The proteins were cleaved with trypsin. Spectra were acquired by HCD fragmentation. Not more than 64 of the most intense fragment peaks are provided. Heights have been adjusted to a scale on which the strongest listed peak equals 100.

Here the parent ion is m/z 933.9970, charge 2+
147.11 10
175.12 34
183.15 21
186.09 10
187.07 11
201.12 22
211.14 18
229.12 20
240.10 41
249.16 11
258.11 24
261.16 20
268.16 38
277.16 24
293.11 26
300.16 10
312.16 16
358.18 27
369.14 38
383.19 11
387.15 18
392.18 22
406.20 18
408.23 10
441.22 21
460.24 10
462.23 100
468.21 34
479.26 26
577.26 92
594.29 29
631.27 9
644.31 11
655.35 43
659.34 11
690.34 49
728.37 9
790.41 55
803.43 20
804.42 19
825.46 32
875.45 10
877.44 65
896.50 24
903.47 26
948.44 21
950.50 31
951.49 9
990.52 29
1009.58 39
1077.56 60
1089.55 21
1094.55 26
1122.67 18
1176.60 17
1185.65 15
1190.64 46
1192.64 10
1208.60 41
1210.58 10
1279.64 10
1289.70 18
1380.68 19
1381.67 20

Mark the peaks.
462.23 y4-NH3, 577.26 y5-NH3, 877.44 y8, 1077.56 y10, 790.41 y7, 1190.64 y11, 268.16 b3-H2O, 990.52 y9, 594.29 y5, 479.26 y4, 392.18 YEV internal, 261.16 y2, 406.20 LYE internal, 1289.70 y12, 312.16 PVD internal, 644.31 PVDAFN internal, 383.19 PVDA internal, 659.34 b6-H2O, 408.23 y3, 147.11 y1

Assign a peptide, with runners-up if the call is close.
ATLYEVISLSPVDAFNK
How sure: 0.99
Lower-ranked matches: none close
Apparently also in the isolation window: LTLSEMAILAGLPQAPSR (2+), giving 175.12 y1, 655.35 y6, 825.46 y8, 896.50 y9, 1009.58 y10, 1122.67 y11